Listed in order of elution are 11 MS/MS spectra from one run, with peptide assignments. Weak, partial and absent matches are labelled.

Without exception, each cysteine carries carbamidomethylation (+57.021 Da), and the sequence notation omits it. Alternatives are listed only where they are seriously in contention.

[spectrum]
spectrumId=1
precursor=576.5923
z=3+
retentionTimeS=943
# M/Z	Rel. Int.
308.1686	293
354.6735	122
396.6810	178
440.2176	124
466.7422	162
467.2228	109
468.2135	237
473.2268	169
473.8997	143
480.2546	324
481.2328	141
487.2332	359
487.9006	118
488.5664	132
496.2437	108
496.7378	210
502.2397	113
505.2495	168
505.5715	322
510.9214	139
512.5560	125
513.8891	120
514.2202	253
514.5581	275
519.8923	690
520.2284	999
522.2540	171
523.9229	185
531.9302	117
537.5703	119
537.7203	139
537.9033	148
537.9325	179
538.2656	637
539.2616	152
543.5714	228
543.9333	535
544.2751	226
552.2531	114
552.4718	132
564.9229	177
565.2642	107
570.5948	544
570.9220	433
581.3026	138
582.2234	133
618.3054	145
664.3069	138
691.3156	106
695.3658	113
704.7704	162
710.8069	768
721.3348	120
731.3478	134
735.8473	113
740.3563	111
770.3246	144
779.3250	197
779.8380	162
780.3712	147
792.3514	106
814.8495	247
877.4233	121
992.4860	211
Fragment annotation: 480.25 (y4), 581.30 (y5 +T), 710.81 (y13++), 519.89 (y14+++ +H), 814.85 (y15++ +A), 543.57 (y15+++), 308.17 (b3 +VAH), 440.22 (b9++), 992.49 (y10-H3PO4), 496.74 (y10-H3PO4++), 618.31 (y12-H3PO4++), 770.32 (y14-H2O++), 543.93 (precursor-H3PO4+++), 570.59 (precursor-H2O+++), 570.92 (precursor-NH3+++), 520.23 (y14+++ isotope)
Interpretation: VAHSDKPGSTS[Phospho]TASFR (confidence 0.60) / VAHSDKPGST[Phospho]STASFR (confidence 0.25) / VAHSDKPGS[Phospho]TSTASFR (confidence 0.10)
Protein: Vesicle-associated membrane protein-associated protein A (VAPA, Q9P0L0)
Observed mass: 1726.755 Da

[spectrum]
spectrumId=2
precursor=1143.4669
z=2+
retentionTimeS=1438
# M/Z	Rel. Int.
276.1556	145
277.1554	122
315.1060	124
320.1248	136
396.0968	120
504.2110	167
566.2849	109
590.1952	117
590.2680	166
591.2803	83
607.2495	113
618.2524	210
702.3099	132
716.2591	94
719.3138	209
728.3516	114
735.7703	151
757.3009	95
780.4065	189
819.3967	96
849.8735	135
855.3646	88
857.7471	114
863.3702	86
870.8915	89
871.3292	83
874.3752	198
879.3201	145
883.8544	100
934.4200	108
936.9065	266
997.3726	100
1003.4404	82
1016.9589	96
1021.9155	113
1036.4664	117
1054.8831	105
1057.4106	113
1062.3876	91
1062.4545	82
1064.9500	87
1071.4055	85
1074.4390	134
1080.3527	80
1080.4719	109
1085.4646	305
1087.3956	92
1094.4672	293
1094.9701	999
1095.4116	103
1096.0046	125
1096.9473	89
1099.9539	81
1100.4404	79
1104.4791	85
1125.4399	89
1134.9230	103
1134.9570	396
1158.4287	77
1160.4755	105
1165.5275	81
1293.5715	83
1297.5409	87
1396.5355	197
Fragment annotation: 276.16 (y2 +EK), 590.27 (y5 +QDA), 719.31 (y6 +E), 1099.95 (y20++), 504.21 (b5), 618.25 (b6 +N), 1297.54 (y12-H3PO4), 936.91 (y18-H3PO4++), 874.38 (b9-NH3), 997.37 (b19-NH3++), 1094.47 (precursor-H3PO4++), 1134.96 (precursor-NH3++), 320.12 (MST internal)
Interpretation: SPMSTNSSVHTGS[Phospho]DVEQDAEK (confidence 0.30) / SPMSTNSSVHT[Phospho]GSDVEQDAEK (confidence 0.30) / SPMSTNSS[Phospho]VHTGSDVEQDAEK (confidence 0.10) / S[Phospho]PMSTNSSVHTGSDVEQDAEK (confidence 0.05) / something unlisted (confidence 0.25)
Observed mass: 2284.919 Da

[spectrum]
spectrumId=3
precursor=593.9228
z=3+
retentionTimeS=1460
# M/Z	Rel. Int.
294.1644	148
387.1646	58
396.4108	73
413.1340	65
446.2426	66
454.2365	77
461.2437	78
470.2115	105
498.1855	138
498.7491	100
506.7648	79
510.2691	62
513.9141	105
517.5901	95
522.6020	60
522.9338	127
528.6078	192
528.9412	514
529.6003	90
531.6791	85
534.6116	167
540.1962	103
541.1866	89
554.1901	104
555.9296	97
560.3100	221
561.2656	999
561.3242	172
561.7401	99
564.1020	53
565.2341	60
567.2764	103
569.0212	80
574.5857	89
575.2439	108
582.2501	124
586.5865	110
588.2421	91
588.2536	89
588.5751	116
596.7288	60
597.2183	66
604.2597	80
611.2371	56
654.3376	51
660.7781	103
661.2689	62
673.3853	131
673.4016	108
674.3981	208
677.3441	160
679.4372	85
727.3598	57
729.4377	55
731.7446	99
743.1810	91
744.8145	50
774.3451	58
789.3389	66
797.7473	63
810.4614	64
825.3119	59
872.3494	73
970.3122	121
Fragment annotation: 461.24 (y4), 560.31 (y5 +V), 673.40 (y6 +L), 810.46 (y7 +H), 294.16 (b2 +RH), 743.18 (b5 +S[Phospho]S[Phospho]D), 970.31 (b7 +IN), 554.19 (b8++ +H), 454.24 (y8-NH3++), 872.35 (b7-H3PO4), 561.74 (b9-H3PO4++), 561.27 (precursor-H3PO4+++), 588.25 (precursor-NH3+++)
Interpretation: RHS[Phospho]S[Phospho]DINHLVTQGR (confidence 0.90)
Chemical formula: C66H112N26O28P2
Monoisotopic mass: 1778.7615 Da
Protein: Formin-binding protein 1-like (FNBP1L, Q5T0N5)
Observed mass: 1778.747 Da

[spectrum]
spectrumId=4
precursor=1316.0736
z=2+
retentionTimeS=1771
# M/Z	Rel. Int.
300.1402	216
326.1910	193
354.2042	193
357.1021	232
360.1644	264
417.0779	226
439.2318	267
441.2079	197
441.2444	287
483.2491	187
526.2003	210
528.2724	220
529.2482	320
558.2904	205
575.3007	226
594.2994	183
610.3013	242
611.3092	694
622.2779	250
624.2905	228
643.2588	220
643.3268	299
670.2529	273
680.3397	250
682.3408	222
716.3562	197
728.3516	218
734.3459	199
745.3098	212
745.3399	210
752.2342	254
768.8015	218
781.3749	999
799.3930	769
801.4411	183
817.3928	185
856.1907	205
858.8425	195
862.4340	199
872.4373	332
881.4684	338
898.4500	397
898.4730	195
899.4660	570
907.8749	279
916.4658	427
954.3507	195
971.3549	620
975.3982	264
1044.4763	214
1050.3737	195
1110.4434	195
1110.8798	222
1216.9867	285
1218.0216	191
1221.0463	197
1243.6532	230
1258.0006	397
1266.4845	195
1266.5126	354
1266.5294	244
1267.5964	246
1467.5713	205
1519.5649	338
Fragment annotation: 526.20 (y4), 971.35 (y8), 907.87 (y16++), 441.24 (b5), 528.27 (b6 +S), 716.36 (b8 +TS), 817.39 (b9 +T), 916.47 (b10 +V), 954.35 (y8-NH3), 611.31 (b7-H2O), 799.39 (b9-H2O), 898.47 (b10-H2O), 1267.60 (b14-NH3)
Interpretation: AQAVASTSTVPSPSQTM[Oxidation]PSCTS[Phospho]PSR (confidence 0.50) / AQAVASTSTVPSPSQTM[Oxidation]PSCTSPS[Phospho]R (confidence 0.40) / something unlisted (confidence 0.10)
Protein: AN1-type zinc finger protein 2B (ZFAND2B, Q8WV99)
Observed mass: 2630.133 Da

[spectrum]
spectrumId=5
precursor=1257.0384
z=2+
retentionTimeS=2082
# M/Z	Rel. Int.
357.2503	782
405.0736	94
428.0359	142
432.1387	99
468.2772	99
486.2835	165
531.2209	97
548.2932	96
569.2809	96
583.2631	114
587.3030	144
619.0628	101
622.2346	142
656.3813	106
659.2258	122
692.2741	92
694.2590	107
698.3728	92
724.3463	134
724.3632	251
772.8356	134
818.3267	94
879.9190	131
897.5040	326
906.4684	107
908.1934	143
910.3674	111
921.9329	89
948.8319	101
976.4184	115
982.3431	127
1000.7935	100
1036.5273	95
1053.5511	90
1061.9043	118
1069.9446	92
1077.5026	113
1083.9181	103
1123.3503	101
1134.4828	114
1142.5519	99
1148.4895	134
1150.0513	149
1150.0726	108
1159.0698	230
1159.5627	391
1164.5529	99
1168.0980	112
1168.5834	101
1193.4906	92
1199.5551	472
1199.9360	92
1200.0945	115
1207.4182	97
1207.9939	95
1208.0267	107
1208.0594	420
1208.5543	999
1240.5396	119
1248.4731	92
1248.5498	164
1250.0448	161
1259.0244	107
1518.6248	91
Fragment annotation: 357.25 (y3 +PLK), 897.50 (y8), 587.30 (b5), 724.36 (b6 +H), 468.28 (y4-H2O), 1053.55 (y10-H3PO4), 906.47 (b8-H3PO4), 1208.06 (precursor-H3PO4++), 1208.55 (precursor-H3PO4++ isotope)
Interpretation: ISEKEHS[Phospho]LEDNSS[Phospho]PNSLEPLK (confidence 0.65) / ISEKEHS[Phospho]LEDNS[Phospho]SPNSLEPLK (confidence 0.20) / something unlisted (confidence 0.15)
Protein: Synaptotagmin-like protein 2 (SYTL2, Q9HCH5)
Observed mass: 2512.062 Da

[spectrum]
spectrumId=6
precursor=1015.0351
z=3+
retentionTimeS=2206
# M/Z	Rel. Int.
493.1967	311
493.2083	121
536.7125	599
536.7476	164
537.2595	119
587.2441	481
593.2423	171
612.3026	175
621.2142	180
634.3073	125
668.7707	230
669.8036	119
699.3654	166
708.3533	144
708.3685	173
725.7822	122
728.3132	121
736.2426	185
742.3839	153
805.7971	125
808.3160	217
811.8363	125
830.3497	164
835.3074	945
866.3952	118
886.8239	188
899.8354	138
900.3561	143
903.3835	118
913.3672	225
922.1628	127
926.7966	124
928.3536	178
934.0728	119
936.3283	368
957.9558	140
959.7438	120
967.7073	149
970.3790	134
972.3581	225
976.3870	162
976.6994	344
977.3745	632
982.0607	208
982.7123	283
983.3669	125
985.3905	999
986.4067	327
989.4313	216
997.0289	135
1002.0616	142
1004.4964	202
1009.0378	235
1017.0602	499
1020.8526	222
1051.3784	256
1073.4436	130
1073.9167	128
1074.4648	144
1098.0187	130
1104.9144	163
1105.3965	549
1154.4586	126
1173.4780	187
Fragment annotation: 537.26 (y5), 634.31 (y6 +P), 985.39 (y9 +PSS[Phospho]), 493.21 (y9++), 536.71 (y10++ +S), 1173.48 (y11 +T), 587.24 (y11++), 668.77 (y12++ +Y), 913.37 (y17++), 1104.91 (y20++ +DTS[Phospho]), 1154.46 (y21++ +V), 621.21 (b6), 736.24 (b7 +D), 835.31 (b8 +V), 1051.38 (b10 +DT), 1009.04 (precursor-H2O+++)
Interpretation: SGSMEEDVDTS[Phospho]PGGDYYTSPSS[Phospho]PTSSSR (confidence 0.65) / SGSMEEDVDTS[Phospho]PGGDYYTSPS[Phospho]SPTSSSR (confidence 0.15) / something unlisted (confidence 0.20)
Observed mass: 3042.083 Da

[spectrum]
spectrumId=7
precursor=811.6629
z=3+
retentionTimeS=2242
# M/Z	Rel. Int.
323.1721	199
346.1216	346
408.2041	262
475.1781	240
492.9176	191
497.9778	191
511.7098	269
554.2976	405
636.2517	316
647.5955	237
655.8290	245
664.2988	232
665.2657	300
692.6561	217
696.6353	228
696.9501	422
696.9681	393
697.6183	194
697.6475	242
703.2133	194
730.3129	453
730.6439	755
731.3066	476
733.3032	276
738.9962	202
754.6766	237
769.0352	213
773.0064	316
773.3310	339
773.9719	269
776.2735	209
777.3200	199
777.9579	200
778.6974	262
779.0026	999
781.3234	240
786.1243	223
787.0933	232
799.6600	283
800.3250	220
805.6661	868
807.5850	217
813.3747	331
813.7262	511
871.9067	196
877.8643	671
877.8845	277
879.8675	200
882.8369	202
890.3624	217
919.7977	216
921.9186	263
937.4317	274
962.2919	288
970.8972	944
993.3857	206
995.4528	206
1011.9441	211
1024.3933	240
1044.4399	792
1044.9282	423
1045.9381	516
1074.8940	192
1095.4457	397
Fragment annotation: 554.30 (y9++), 877.86 (y14++), 970.90 (y16++ +GE), 1044.44 (y17++ +F), 346.12 (b3 +DET), 921.92 (y16-H3PO4++), 995.45 (y17-H3PO4++), 475.18 (b4-H2O), 1024.39 (b18-H3PO4++), 779.00 (precursor-H3PO4+++), 805.67 (precursor-H2O+++)
Interpretation: DETFGEY[Phospho]SDSDEKPLKGS[Phospho]LR (confidence 0.30) / DETFGEYS[Phospho]DS[Phospho]DEKPLKGSLR (confidence 0.15) / DETFGEYS[Phospho]DSDEKPLKGS[Phospho]LR (confidence 0.10) / DETFGEY[Phospho]SDS[Phospho]DEKPLKGSLR (confidence 0.10) / something unlisted (confidence 0.35)
Observed mass: 2431.967 Da

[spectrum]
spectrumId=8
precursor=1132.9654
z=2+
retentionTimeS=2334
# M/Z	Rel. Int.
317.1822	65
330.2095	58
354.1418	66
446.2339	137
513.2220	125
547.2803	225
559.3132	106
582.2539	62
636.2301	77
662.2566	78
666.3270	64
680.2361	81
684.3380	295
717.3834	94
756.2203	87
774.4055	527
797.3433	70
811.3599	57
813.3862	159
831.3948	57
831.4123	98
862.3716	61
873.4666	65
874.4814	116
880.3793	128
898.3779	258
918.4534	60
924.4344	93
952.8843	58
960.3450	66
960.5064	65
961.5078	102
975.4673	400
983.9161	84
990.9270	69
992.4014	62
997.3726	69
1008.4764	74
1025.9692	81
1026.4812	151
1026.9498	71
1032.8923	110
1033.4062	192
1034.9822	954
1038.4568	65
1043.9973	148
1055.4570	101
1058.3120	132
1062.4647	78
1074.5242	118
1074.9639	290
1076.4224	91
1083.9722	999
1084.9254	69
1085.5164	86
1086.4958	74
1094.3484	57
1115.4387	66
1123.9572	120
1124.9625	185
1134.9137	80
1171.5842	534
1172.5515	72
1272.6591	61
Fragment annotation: 446.23 (y4), 547.28 (y5 +T), 684.34 (y6 +H), 831.41 (y7 +F), 918.45 (y8 +S), 975.47 (y9 +G), 1074.52 (y10 +V), 1171.58 (y11 +P), 1032.89 (y20++), 1094.35 (b11), 666.33 (y6-H2O), 813.39 (y7-H2O), 862.37 (y17-H3PO4++), 983.92 (y20-H3PO4++), 513.22 (b6-H3PO4), 680.24 (b7-H2O), 1083.97 (precursor-H3PO4++), 1123.96 (precursor-H2O++)
Interpretation: SLGGES[Phospho]SGGTT[Phospho]PVGSFHTEAAR (confidence 0.40) / SLGGES[Phospho]S[Phospho]GGTTPVGSFHTEAAR (confidence 0.20) / SLGGESS[Phospho]GGTT[Phospho]PVGSFHTEAAR (confidence 0.20) / SLGGESSGGT[Phospho]T[Phospho]PVGSFHTEAAR (confidence 0.05)
Protein: Rho guanine nucleotide exchange factor 11 (ARHGEF11, O15085)
Observed mass: 2263.916 Da

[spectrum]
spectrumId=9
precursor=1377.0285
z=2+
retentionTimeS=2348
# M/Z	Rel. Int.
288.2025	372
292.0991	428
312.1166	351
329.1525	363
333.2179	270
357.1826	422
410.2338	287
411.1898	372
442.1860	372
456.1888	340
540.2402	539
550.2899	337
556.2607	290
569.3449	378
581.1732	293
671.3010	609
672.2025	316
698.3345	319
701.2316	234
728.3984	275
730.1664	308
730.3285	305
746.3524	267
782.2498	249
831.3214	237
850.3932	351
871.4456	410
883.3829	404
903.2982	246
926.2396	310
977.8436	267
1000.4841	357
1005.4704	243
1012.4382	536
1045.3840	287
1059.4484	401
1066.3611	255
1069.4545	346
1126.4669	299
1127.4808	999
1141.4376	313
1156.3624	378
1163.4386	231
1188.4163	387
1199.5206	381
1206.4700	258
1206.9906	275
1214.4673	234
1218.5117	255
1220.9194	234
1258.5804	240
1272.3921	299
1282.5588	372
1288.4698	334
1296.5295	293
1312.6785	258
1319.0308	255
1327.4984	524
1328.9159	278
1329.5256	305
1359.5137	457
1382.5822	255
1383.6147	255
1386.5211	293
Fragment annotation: 288.20 (y2 +LR), 550.29 (y4 +DF), 883.38 (y7 +ADM[Oxidation]), 1012.44 (y8 +E), 1069.45 (y9 +G), 1126.47 (y10 +G), 1382.58 (y14), 1163.44 (y22++), 1327.50 (y25++ +QEA), 357.18 (b3 +VQE), 671.30 (b6 +AQD), 831.32 (y16-NH3++), 1214.47 (y24-H3PO4++), 411.19 (b4-NH3)
Interpretation: VQEAQDSDSDS[Phospho]EGGAAGGEADM[Oxidation]DFLR (confidence 0.40) / VQEAQDSDS[Phospho]DSEGGAAGGEADM[Oxidation]DFLR (confidence 0.30) / VQEAQDS[Phospho]DSDSEGGAAGGEADM[Oxidation]DFLR (confidence 0.20)
Protein: NAD-dependent protein deacetylase sirtuin-2 (SIRT2, Q8IXJ6)
Observed mass: 2752.042 Da

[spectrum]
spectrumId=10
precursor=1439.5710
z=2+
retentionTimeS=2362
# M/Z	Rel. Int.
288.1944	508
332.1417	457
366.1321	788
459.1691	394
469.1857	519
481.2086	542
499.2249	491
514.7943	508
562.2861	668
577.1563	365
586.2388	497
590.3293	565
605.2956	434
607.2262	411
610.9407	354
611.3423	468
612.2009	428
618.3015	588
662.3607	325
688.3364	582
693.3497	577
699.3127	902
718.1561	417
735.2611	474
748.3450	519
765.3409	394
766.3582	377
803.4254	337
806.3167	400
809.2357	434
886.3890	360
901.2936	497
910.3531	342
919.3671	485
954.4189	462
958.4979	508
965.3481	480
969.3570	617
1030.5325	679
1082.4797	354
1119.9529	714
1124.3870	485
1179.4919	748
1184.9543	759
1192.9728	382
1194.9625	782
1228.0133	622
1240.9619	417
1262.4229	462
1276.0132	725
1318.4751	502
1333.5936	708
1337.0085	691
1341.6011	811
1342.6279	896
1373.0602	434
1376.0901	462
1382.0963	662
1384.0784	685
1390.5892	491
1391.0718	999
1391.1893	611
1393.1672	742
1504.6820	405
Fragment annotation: 590.33 (y6), 958.50 (y10), 1240.96 (y22++), 765.34 (b7), 1390.59 (precursor-H3PO4++)
Interpretation: VIGQDHDFSES[Phospho]S[Phospho]EEEAPAEASSGALR (confidence 0.25) / VIGQDHDFS[Phospho]ESS[Phospho]EEEAPAEASSGALR (confidence 0.20) / VIGQDHDFS[Phospho]ES[Phospho]SEEEAPAEASSGALR (confidence 0.15) / something unlisted (confidence 0.40)
Observed mass: 2877.127 Da

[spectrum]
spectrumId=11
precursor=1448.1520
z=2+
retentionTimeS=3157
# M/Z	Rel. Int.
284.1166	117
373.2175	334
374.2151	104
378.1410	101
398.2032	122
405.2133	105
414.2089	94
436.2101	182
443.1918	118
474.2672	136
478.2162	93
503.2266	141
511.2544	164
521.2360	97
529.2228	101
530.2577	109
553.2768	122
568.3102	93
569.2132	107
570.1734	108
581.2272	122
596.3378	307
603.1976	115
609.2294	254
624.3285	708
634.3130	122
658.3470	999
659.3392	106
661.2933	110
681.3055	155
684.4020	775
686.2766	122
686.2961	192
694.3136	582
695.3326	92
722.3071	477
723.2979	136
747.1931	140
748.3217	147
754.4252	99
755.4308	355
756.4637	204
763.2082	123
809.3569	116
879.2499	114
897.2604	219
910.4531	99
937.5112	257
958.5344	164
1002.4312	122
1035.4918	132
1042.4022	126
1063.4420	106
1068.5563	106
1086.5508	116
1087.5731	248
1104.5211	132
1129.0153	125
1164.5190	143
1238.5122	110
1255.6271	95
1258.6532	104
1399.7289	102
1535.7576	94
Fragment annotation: 373.22 (y3 +PTR), 474.27 (y4 +T), 658.35 (y6 +PS), 1035.49 (y9 +PLS[Phospho]), 1164.52 (y10 +E), 378.14 (b3 +LPS[Phospho]), 609.23 (b6 +SSG), 722.31 (b7 +L), 937.51 (y9-H3PO4), 1535.76 (y15-H3PO4), 511.25 (b6-H3PO4), 624.33 (b7-H3PO4), 581.23 (a6), 694.31 (a7)
Interpretation: LPS[Phospho]SSGLPAADVSPATAEEPLS[Phospho]PSTPTR (confidence 0.60) / LPSS[Phospho]SGLPAADVSPATAEEPLS[Phospho]PSTPTR (confidence 0.15) / LPSSS[Phospho]GLPAADVSPATAEEPLS[Phospho]PSTPTR (confidence 0.10)
Protein: Zinc finger ZZ-type and EF-hand domain-containing protein 1 (ZZEF1, O43149)
Observed mass: 2894.289 Da

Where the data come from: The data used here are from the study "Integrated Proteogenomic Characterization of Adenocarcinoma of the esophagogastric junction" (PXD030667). The origin of the sample is Homo sapiens. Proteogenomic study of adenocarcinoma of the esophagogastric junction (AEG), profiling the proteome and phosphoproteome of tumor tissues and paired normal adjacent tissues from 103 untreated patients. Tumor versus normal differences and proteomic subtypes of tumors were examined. Cleavage enzyme: trypsin. Acquisition instrument: autoflex.